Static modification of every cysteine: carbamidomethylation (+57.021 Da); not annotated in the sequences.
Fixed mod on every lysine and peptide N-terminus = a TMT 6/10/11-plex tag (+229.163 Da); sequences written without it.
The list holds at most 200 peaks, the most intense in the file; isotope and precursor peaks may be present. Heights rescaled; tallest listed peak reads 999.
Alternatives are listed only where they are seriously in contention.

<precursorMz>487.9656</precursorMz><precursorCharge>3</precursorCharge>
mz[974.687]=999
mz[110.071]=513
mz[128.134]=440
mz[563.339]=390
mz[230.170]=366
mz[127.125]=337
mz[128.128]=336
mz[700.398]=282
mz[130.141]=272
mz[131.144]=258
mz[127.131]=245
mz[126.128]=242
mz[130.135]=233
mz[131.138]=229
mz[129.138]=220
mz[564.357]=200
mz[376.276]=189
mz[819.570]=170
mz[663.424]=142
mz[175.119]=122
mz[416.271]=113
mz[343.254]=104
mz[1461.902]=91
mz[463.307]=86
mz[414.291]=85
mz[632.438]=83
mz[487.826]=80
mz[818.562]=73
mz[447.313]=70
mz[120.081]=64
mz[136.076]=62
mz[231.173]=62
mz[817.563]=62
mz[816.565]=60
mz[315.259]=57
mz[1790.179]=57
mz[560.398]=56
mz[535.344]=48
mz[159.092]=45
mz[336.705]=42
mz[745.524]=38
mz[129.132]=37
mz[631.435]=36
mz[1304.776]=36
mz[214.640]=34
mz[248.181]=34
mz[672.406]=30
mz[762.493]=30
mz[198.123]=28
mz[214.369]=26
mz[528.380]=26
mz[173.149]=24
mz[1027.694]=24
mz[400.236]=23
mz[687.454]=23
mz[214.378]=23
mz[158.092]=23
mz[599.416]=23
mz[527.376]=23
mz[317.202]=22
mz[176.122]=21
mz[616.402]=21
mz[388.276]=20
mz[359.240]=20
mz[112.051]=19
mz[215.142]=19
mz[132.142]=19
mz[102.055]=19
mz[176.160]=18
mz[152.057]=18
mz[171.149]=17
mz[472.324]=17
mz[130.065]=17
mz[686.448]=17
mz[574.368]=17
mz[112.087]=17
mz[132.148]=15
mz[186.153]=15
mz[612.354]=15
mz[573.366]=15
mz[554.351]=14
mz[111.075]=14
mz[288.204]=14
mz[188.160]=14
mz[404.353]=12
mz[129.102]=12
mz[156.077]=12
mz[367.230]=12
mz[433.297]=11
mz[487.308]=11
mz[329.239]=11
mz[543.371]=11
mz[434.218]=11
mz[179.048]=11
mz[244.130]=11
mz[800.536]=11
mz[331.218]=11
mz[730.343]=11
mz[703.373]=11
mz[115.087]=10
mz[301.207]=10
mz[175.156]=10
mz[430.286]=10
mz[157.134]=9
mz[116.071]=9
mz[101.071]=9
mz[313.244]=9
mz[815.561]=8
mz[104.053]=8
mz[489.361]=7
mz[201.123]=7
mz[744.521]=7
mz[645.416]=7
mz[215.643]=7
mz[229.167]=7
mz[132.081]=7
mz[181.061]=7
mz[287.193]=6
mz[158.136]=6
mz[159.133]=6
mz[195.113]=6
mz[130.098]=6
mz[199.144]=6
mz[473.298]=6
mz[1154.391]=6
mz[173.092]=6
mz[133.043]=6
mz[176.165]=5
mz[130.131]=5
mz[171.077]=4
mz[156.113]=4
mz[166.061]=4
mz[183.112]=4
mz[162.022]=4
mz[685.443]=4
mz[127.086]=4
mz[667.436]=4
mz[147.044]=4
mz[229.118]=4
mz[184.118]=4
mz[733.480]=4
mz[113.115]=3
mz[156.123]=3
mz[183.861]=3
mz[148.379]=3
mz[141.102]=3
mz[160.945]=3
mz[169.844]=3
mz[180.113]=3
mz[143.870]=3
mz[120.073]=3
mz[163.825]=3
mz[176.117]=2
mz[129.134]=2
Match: SVFHVVTSK (confidence 0.99)
PTMs: only the fixed ones; Chemical formula: C62[13C]8H114N14[15N]2O17; Bond coverage: 8 of 8; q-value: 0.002; Precursor neutral mass: 1460.875 Da; Stretches of unproven order: none
Ions assigned: [(376.276, "y1 +K"), (463.307, "y2 +S"), (564.357, "y3 +T"), (663.424, "y4 +V"), (762.493, "y5 +V"), (317.202, "b1 +S"), (416.271, "b2 +V"), (563.339, "b3 +F"), (700.398, "b4 +H"), (400.236, "b5²⁺ +V"), (645.416, "y4-H2O"), (388.276, "a2"), (535.344, "a3"), (672.406, "a4"), (110.071, "immonium H"), (120.081, "immonium F"), (230.170, "cleaved tag"), (126.128, "tag reporter"), (127.125, "tag reporter"), (127.131, "tag reporter"), (128.128, "tag reporter"), (128.134, "tag reporter"), (129.132, "tag reporter"), (129.134, "tag reporter"), (129.138, "tag reporter"), (130.131, "tag reporter"), (130.135, "tag reporter"), (130.141, "tag reporter"), (131.138, "tag reporter"), (131.144, "tag reporter"), (111.075, "immonium H iso1"), (132.142, "tag reporter iso1"), (132.148, "tag reporter iso1"), (231.173, "cleaved tag iso1")]

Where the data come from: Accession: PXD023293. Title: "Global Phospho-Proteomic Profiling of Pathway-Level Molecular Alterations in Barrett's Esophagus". Taxon: Homo sapiens. Pilot study mapping proteome and phosphoproteome changes in Barrett's esophagus lesions versus paired adjacent normal squamous tissue and biopsies from non-Barrett's patients. Two cohorts of ten biopsies each (discovery, deeply fractionated; validation, shallow) were TMT-multiplexed, with phosphopeptide enrichment. Experimental condition: material: esophageal biopsy; multiplexed: Barrett's esophagus, paired adjacent normal and non-Barrett's control biopsies. The proteins underwent trypsin digestion. The experiment used Q Exactive HF-X as its mass spectrometer. Fragment m/z values are singly charged equivalents where a charge could be assigned, and as recorded otherwise.